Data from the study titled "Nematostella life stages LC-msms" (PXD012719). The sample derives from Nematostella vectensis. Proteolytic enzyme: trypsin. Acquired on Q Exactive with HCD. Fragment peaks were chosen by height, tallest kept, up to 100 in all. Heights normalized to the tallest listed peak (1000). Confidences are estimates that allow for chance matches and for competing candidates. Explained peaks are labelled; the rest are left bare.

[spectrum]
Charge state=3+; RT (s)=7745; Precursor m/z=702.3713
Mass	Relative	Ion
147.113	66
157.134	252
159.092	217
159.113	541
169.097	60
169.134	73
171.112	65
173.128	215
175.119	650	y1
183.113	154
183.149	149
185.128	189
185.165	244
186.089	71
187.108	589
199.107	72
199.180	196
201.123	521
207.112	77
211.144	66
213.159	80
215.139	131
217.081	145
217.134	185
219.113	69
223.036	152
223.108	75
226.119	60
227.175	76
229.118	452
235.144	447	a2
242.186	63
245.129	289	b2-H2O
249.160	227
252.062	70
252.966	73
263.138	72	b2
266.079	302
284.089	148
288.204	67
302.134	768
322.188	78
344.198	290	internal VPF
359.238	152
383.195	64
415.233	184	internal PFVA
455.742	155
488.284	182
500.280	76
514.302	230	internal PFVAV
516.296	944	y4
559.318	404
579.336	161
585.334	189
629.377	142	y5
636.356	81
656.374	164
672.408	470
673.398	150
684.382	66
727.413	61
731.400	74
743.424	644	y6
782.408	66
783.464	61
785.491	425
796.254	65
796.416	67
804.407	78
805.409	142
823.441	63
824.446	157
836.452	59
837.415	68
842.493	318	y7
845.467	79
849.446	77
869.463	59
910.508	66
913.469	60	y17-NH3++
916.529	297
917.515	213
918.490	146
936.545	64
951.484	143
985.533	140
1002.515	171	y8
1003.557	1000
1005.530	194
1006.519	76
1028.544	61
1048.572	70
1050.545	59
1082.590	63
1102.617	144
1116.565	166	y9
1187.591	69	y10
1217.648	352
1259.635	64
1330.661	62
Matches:
1) YVPFVAVAAANC(+57.02)VNIPLMR [0.99]
Elemental formula: C96H153N25O24S2
Theoretical neutral mass: 2104.0962 Da
Error: -1.9 ppm
Explained intensity: 25%
Bonds covered: 9 of 18
Protein: Sidoreflexin (NEMVEDRAFT_v1g246668, A7SPX2)
Neutral mass: 2104.092 Da